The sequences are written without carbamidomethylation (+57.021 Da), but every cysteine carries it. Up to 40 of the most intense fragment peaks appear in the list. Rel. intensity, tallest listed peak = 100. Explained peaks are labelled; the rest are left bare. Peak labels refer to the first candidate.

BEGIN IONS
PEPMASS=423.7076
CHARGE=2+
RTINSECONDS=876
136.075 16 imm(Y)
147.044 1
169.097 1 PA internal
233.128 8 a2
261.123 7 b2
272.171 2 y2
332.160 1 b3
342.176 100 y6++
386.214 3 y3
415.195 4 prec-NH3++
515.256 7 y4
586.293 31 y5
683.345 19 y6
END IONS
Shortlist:
1. YPAENPR (99%)
Modifications: none
Chemical formula: C37H55N11O12
Calculated mass: 845.4032 Da
Mass error: -3.0 ppm
Residues whose order the peaks leave open: P6-R7

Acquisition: Experimental condition: run type: standard. Precursors were fragmented using HCD. The peptides are synthetic standards.